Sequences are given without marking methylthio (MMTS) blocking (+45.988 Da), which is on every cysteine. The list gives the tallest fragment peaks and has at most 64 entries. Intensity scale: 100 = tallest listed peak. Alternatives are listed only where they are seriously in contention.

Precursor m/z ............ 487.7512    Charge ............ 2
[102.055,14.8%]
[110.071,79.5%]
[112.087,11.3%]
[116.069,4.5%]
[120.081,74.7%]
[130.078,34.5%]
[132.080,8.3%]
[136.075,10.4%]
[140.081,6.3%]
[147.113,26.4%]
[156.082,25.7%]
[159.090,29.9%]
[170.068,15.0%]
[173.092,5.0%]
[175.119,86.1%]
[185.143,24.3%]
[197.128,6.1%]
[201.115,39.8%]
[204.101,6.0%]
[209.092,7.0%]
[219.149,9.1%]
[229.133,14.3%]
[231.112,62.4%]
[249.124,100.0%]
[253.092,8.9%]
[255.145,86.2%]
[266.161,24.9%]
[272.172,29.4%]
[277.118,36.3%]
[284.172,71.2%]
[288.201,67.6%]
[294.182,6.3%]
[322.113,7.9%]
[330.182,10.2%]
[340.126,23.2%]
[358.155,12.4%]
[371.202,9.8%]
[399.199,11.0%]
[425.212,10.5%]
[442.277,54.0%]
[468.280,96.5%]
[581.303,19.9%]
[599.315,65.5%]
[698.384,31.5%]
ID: EFVISDHK, probability 0.98
Error: +1.0 ppm; Bonds covered: 5 of 7; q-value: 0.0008; From protein: Coactosin-like protein (COTL1, C7G537); Species: Gallus gallus; Measured neutral mass: 973.488 Da; Stretches of unproven order: E1-F2, I4-S5
Fragment annotation: 147.11 [y(1)+], 284.17 [y(2)+], 399.20 [y(3)+], 599.32 [y(5)+], 698.38 [y(6)+], 277.12 [b(2)+], 266.16 [y(2)-H2O+], 581.30 [y(5)-H2O+], 102.06 [a(1)+], 249.12 [a(2)+], 322.11 [int SDH-H2O], 340.13 [int SDH], 110.07 [imm. H], 120.08 [imm. F]

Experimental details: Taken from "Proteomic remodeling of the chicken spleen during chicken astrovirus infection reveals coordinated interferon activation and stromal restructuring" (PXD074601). Sample from Gallus gallus. The study asks how chicken astrovirus infection, linked to white chick syndrome, changes the spleen proteome. Twenty-one-day-old specific-pathogen-free White Leghorn chickens were orally infected with the virus or given PBS, and spleens taken 4 days later were compared by label-free quantitative proteomics and integrated with earlier RNA-seq data. Conditions of this sample: strain: specific-pathogen-free White Leghorn; material: spleen; time: 4 days post-infection. The protease used was trypsin. Tandem mass spectra were obtained on Q Exactive.